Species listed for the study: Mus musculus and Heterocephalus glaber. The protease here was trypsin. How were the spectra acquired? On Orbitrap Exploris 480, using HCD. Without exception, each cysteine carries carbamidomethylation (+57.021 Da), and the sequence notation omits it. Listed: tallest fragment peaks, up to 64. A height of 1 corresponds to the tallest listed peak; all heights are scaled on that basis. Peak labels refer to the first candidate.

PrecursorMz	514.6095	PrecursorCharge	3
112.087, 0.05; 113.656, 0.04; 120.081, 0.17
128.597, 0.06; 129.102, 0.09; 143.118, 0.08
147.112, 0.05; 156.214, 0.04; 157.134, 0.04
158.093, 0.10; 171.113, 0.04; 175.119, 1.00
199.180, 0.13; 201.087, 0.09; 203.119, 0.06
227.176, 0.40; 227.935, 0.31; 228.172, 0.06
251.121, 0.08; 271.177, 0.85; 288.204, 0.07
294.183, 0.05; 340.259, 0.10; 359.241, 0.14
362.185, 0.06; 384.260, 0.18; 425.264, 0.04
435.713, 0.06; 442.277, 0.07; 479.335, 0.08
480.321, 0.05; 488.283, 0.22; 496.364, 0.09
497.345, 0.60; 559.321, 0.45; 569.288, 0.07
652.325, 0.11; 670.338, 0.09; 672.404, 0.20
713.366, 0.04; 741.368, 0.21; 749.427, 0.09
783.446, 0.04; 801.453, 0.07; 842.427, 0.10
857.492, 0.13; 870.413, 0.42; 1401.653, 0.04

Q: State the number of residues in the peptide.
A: A total of 14 residues.

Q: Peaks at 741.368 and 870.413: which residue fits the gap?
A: It works out to 129.045, which fits glutamate (E) (residue mass 129.043).

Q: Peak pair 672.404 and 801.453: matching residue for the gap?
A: With a residue mass of 129.043, glutamate (E) matches the gap of 129.049.

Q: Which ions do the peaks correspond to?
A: y1 = 175.119 | y2 = 288.204 | y3 = 359.241 | y4 = 488.283 | y5 = 559.321 | y6 = 672.404 | y7 = 801.453 | b5 = 569.288 | b6 = 670.338 | b7 = 741.368 | b8 = 870.413 | b8(2+) = 435.713 | y1-NH3 = 158.093 | y2-NH3 = 271.177 | y7-H2O = 783.446 | b6-H2O = 652.325 | b7-H2O(2+) = 362.185 | internal AE = 201.087 | immonium R-NH3 = 112.087

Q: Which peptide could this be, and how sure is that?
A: SPRPMTAELAEALR
Estimated confidence: very strong, 99%

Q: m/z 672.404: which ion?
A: m/z 672.404 = y6; the last 6 residues (LAEALR), charge 1+.

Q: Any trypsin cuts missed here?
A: No missed cleavages.